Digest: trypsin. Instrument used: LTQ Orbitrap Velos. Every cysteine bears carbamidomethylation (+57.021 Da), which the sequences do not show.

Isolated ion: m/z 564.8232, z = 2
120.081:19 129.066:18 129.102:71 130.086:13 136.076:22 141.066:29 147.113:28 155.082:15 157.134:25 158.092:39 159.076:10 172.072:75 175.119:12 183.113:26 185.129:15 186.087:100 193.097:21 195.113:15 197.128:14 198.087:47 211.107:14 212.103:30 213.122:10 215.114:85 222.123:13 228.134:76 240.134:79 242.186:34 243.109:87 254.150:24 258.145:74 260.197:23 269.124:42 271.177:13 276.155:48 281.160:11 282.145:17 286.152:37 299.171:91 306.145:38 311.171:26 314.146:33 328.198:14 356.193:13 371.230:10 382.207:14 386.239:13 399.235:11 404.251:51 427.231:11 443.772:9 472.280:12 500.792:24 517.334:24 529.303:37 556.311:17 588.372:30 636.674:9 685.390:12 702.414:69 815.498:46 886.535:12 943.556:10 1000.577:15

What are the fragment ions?
147.113 y1, 276.155 y2, 404.251 y3, 517.334 y4, 588.372 y5, 702.414 y6, 815.498 y7, 886.535 y8, 443.772 y8^2, 943.556 y9, 472.280 y9^2, 1000.577 y10, 500.792 y10^2, 529.303 y11^2, 129.066 b2, 186.087 b3, 243.109 b4, 314.146 b5, 427.231 b6, 129.102 y1-H2O, 130.086 y1-NH3, 258.145 y2-H2O, 386.239 y3-H2O, 685.390 y6-NH3, 158.092 a3, 215.114 a4, 286.152 a5, 399.235 a6, 556.311 precursor-NH3^2, 157.134 internal AL-CO, 172.072 internal GGG, 185.129 internal AL, 228.134 internal LN, 242.186 internal LK, 299.171 internal ALN, 356.193 internal GALN, 371.230 internal LKE

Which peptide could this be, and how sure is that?
AGGGALNALKEK
Reliability: confident

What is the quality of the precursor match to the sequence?
The calculated value is m/z 564.8222, and the resulting error is +1.7 ppm.

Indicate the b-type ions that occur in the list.
b2, b3, b4, b5 and b6.

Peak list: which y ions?
y1, y2, y3, y4, y5, y6, y7, y8, y9, y10 and y11.